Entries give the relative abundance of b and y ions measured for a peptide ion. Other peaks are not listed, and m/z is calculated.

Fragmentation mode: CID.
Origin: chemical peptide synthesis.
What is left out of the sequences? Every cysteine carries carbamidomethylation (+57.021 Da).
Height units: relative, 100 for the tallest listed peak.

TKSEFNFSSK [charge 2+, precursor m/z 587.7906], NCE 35
230.150: 16% (b2+); 234.145: 2% (y2+); 317.182: 3% (b3+); 321.177: 3% (y3+); 427.706: 3% (b7++); 446.225: 3% (b4+);
468.245: 3% (y4+); 473.219: 4% (y8++); 537.267: 11% (y9++); 582.288: 3% (y5+); 707.336: 1% (b6+); 729.357: 13% (y6+);
854.404: 4% (b7+); 858.399: 14% (y7+); 941.436: 2% (b8+); 945.431: 100% (y8+); 1028.468: 3% (b9+)

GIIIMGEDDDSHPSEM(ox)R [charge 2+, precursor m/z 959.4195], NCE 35
284.197: 4% (b3+); 322.154: 5% (y2+); 397.281: 6% (b4+); 451.197: 2% (y3+); 528.321: 9% (b5+); 538.229: 5% (y4+);
585.343: 4% (b6+); 602.730: 1% (y10++); 635.282: 100% (y5+); 642.282: 2% (b12++); 667.252: 2% (y11++); 690.809: 2% (b13++);
695.762: 13% (y12++); 714.385: 5% (b7+); 761.283: 18% (y13++); 772.341: 15% (y6+); 817.825: 16% (y14++); 829.412: 8% (b8+);
859.373: 40% (y7+); 872.364: 4% (b16++); 874.367: 17% (y15++); 930.909: 4% (y16++); 944.439: 8% (b9+); 974.400: 13% (y8+);
1059.466: 16% (b10+); 1089.427: 19% (y9+); 1146.498: 5% (b11+); 1204.453: 18% (y10+); 1283.557: 100% (b12+); 1333.496: 10% (y11+);
1380.610: 4% (b13+); 1390.518: 40% (y12+); 1467.642: 2% (b14+); 1521.558: 20% (y13+); 1596.685: 12% (b15+); 1634.642: 5% (y14+);
1743.720: 4% (b16+)

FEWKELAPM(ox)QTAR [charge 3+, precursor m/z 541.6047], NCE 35
277.118: 10% (b2+); 347.204: 2% (y3+); 360.179: 100% (y6++); 360.671: 33% (b5++); 395.697: 11% (y7++); 417.213: 2% (b6++);
452.732: 20% (b7++); 463.198: 2% (b3+); 475.262: 7% (y4+); 574.776: 1% (b9++); 580.808: 8% (y10++); 622.298: 3% (y5+);
673.848: 66% (y11++); 719.350: 27% (y6+); 720.335: 10% (b5+); 738.369: 3% (y12++); 790.388: 1% (y7+); 833.419: 6% (b6+);
904.456: 42% (b7+)

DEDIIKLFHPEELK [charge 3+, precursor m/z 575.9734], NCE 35
245.077: 12% (b2+); 260.197: 27% (y2+); 308.171: 9% (y5++); 357.687: 1% (b6++); 360.104: 26% (b3+); 376.701: 7% (y6++);
389.239: 3% (y3+); 450.235: 3% (y7++); 473.188: 10% (b4+); 487.763: 1% (b8++); 506.777: 11% (y8++); 518.282: 2% (y4+);
556.293: 15% (b9++); 586.272: 5% (b5+); 615.335: 51% (y5+); 627.366: 29% (y10++); 669.340: 6% (b11++); 683.908: 14% (y11++);
733.862: 68% (b12++); 741.422: 100% (y12++); 752.394: 11% (y6+); 790.404: 10% (b13++); 805.943: 2% (y13++); 827.451: 4% (b7+);
899.462: 8% (y7+); 974.519: 8% (b8+); 1012.546: 9% (y8+); 1111.578: 9% (b9+); 1140.641: 1% (y9+)